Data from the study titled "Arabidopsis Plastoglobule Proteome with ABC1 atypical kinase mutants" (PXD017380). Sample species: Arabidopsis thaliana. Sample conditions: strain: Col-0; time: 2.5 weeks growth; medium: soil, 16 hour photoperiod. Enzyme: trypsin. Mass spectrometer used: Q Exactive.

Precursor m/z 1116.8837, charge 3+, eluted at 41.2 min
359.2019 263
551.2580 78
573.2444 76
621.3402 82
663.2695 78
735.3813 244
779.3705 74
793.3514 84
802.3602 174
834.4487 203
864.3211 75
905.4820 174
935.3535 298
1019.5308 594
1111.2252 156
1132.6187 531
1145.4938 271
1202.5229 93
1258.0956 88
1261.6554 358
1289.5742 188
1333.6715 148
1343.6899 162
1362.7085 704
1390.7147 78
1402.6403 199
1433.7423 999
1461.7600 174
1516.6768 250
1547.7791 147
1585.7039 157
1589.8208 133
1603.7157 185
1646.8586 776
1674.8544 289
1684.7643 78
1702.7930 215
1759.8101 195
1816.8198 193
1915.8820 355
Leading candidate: S[Formyl]AEYM[Oxidation]THAPLGSLNSVGGVATEINAVNYVSPR
Confidence in the match: low
Next best: SAEYM[Oxidation]T[Formyl]HAPLGSLNSVGGVATEINAVNYVSPR [very low]
The site of the modification is ambiguous.
Ion assignments for the leading candidate: 359.2019 y3 | 573.2444 b10^2 | 621.3402 y5 | 735.3813 y6 | 793.3514 b15-H2O^2 | 802.3602 b15^2 | 834.4487 y7 | 864.3211 b7 | 905.4820 y8 | 935.3535 b8 | 1019.5308 y9 | 1132.6187 y10 | 1145.4938 b10 | 1202.5229 b11 | 1258.0956 b25^2 | 1261.6554 y11 | 1362.7085 y12 | 1402.6403 b13 | 1433.7423 y13 | 1516.6768 b14 | 1585.7039 b15-H2O | 1589.8208 y15 | 1603.7157 b15 | 1646.8586 y16 | 1684.7643 b16-H2O | 1702.7930 b16 | 1759.8101 b17 | 1816.8198 b18 | 1915.8820 b19